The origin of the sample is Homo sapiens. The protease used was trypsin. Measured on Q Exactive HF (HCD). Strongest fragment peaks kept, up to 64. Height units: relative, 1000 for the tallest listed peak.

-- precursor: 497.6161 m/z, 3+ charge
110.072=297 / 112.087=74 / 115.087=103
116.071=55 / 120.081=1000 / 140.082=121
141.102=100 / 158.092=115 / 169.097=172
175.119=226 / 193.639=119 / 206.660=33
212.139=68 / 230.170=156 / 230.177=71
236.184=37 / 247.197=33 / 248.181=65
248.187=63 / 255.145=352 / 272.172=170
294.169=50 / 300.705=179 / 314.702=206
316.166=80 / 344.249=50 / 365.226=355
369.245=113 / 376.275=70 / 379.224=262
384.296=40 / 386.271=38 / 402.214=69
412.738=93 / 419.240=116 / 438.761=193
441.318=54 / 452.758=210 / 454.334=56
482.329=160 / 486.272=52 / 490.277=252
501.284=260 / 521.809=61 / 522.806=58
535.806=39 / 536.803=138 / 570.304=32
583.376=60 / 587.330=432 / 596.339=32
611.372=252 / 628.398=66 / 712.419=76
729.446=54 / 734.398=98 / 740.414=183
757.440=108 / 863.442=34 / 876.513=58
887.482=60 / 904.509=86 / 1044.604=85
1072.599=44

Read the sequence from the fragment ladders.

From precursor m/z 497.6161 and charge 3+, the neutral mass comes to 1489.826 Da.

y ions, from the C-terminus, starting at water plus a proton (19.018):
y1 175.119: +156.101 = R
y2 272.172: +97.053 = P
y3 419.240: +147.068 = F
y4 490.277: +71.037 = A
y5 587.330: +97.053 = P
y6 734.398: +147.068 = F
y7 863.442: +129.044 = E
MH+ minus the last y ion: 627.39 = a gap, not read here

b series | from N-terminus | start H+ (1.007):
b1 386.271: +385.264 = R with the terminal +229.16
b3 628.398: +242.127 = maybe E + L/I; order not shown
b4 757.440: +129.042 = E
b5 904.509: +147.069 = F
b7 1072.599: +168.090 = maybe A + P; order not shown
Last b ion to MH+ minus water: 400.22 = a gap, not read here

Result: (+229.16)-R(242.127 Da)EFPAFPR, incomplete where a mass is shown.

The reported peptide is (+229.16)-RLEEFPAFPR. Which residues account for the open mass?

242.127 Da is LE, whose residues add up to 242.127.
Calculated mass 1489.824 Da; observed 1489.826 Da.

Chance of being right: 99%
Interpreted peaks: imm R-17 = 112.087, imm F = 120.081, internal PA-28 = 141.102, y1-17 = 158.092, internal PA = 169.097, y1 = 175.119, b1^2 = 193.639, cleaved tag = 230.170, y2-17 = 255.145, y2 = 272.172, y5^2 = 294.169, b3^2 = 314.702, internal FPA = 316.166, b4^2 = 379.224, b1 = 386.271, y3-17 = 402.214, y3 = 419.240, b5^2 = 452.758, b2-17 = 482.329, y4 = 490.277, b6^2 = 501.284, b7^2 = 536.803, y5-17 = 570.304, y5 = 587.330, b3-17 = 611.372, b3 = 628.398, a4 = 729.446, y6 = 734.398, b4-17 = 740.414, b4 = 757.440, y7 = 863.442, a5 = 876.513, b5-17 = 887.482, b5 = 904.509, a7 = 1044.604, b7 = 1072.599